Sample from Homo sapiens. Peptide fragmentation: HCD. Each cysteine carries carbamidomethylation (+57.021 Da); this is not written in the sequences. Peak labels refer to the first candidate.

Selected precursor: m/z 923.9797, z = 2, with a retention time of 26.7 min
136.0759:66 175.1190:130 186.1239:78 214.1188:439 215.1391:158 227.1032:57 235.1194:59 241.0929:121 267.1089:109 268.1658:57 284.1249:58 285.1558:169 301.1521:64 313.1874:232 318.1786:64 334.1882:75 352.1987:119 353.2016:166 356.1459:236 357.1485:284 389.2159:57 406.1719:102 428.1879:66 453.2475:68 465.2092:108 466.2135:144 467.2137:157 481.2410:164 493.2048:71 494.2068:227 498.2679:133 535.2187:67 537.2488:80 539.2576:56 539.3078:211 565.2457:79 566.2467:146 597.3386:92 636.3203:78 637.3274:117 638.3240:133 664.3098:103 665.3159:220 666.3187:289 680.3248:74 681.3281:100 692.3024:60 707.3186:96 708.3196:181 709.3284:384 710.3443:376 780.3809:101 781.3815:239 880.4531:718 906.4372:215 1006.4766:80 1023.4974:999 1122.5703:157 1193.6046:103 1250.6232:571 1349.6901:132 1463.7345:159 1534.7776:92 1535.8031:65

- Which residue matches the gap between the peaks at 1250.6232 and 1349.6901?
  The observed gap, 99.0669, agrees with the residue mass of valine (V), 99.0684.

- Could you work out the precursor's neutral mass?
  That works out to 1845.945 Da: (m/z − 1.00728) × 2.

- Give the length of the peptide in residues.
  The peptide has 18 residues.

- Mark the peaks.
  y1	175.1190
y4	539.3078
y9	1023.4974
y10	1122.5703
y12	1250.6232
y13	1349.6901
y14	1463.7345
y15	1534.7776
b2	214.1188
b3	313.1874
b5	498.2679
b6	597.3386
y5-H2O	636.3203
y9-NH3	1006.4766
b5-NH3	481.2410
b7-NH3	637.3274
a2	186.1239
int(AVP)	268.1658
int(NVA)	285.1558

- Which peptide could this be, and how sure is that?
  VNVANVGAVPSGQDNIHR
Confidence: high
Also possible: none close